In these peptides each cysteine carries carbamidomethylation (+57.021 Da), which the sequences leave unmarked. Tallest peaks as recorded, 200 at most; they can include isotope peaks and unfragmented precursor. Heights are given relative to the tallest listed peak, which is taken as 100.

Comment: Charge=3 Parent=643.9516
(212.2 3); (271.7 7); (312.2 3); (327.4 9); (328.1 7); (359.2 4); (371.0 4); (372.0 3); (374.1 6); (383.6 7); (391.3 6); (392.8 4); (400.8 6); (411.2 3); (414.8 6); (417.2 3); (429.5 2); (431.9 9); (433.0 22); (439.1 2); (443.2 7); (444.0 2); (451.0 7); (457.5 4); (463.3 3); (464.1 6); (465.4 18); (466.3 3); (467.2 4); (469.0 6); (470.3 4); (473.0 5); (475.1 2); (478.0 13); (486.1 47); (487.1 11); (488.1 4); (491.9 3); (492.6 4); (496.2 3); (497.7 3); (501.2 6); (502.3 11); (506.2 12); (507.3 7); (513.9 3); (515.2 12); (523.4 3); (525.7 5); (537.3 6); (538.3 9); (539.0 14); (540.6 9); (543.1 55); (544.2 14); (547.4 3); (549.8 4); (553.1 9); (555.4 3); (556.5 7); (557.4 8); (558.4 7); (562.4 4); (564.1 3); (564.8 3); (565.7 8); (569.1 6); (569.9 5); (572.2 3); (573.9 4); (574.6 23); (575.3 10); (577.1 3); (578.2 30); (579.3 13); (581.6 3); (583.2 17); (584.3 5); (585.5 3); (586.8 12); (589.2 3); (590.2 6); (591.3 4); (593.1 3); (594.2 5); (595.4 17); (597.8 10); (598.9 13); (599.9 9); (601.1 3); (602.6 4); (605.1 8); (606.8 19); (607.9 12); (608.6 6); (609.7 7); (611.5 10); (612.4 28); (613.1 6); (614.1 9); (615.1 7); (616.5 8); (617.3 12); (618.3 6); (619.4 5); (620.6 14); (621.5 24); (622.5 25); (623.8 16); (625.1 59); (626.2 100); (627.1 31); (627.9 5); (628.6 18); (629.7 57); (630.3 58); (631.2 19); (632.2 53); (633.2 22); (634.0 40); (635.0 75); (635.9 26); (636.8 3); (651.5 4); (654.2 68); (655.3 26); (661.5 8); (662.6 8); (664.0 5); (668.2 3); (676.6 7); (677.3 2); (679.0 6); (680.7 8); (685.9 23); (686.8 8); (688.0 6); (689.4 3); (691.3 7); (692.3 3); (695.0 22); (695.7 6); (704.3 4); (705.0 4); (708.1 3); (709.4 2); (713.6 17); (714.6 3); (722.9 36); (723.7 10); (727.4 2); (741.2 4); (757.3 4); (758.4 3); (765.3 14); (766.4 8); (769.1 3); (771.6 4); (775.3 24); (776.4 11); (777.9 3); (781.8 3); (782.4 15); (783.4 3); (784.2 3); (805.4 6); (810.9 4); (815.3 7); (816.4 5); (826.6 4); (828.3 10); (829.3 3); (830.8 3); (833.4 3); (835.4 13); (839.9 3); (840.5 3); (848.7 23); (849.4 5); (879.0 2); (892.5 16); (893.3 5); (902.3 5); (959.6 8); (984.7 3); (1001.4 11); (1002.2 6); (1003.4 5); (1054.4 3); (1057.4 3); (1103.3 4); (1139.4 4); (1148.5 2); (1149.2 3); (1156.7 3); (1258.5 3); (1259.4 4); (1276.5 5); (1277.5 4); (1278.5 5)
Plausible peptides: {"AYSGHDGSPEM[Oxidation]QPAPQNK": "confident, 99%"}
Modified residues: oxidation on M11; Monoisotopic mass: 1928.8323 Da; Precursor mass error: +0.4 ppm; Explained intensity: 22%; Backbone bonds with an ion: 8 of 17; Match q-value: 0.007; Source protein: NMDA receptor synaptonuclear signaling and neuronal migration factor (NSMF, Q6X4W1); Taxon: Homo sapiens; Termini: one end was not made by the enzyme
Assigned peaks: 486.1 (y4), 654.2 (y6), 782.4 (y7), 465.4 (y8²⁺), 578.2 (y10²⁺), 848.7 (y16²⁺), 775.3 (b8), 1001.4 (b10), 574.6 (b11²⁺), 1276.5 (b12), 722.9 (b14²⁺), 835.4 (b16²⁺), 892.5 (b17²⁺), 765.3 (y7-NH3), 629.7 (b12-H2O²⁺), 487.1 (y4 M+1), 655.3 (y6 M+1), 766.4 (y7-NH3 M+1), 783.4 (y7 M+1), 1002.2 (b10 M+1), 1277.5 (b12 M+1)

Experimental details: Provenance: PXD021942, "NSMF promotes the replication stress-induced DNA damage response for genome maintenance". This one is from Homo sapiens. Protease: trypsin. Mass spectrometer: Orbitrap Fusion Lumos. Fragmentation method: CID. MS2 resolution: low (0.5 m/z tolerance).